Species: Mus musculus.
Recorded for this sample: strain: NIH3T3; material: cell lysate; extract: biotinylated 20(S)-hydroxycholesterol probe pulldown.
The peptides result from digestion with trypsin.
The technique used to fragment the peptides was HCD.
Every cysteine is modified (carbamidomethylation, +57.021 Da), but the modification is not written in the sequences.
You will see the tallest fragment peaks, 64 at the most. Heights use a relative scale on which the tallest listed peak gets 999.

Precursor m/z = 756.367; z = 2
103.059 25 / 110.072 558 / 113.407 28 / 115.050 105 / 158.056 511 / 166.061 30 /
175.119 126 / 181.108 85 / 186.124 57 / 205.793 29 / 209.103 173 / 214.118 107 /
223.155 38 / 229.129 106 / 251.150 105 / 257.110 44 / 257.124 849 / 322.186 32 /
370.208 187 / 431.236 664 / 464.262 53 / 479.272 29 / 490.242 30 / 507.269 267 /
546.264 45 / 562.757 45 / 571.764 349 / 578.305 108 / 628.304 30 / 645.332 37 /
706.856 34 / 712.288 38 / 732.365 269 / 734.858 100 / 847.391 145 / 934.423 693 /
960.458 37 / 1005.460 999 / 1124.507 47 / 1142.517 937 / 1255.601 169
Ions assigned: 175.119 [y1], 431.236 [y4], 546.264 [y5], 645.332 [y6], 732.365 [y7], 847.391 [y8], 934.423 [y9], 1005.460 [y10], 1142.517 [y11], 571.764 [y11++], 1255.601 [y12], 628.304 [y12++], 158.056 [b1], 257.124 [b2], 370.208 [b3], 507.269 [b4], 578.305 [b5], 1124.507 [y11-H2O], 562.757 [y11-H2O++], 490.242 [b4-NH3], 229.129 [a2], 479.272 [a4], 181.108 [int HA-CO], 209.103 [int HA], 223.155 [int IH-CO], 251.150 [int IH], 322.186 [int IHA], 110.072 [imm. H]
Candidate: [Carbamyl]-NVIHASDSVDGAQR - fairly confident, 90%
Modifications: carbamylation on the N-terminus
Formula: C60H98N22O24
Calculated mass: 1510.7124 Da
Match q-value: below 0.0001
Source protein: Nucleoside diphosphate kinase, mitochondrial (Nme4, Q9WV84)
Location: 147-160
Neutral mass: 1510.719 Da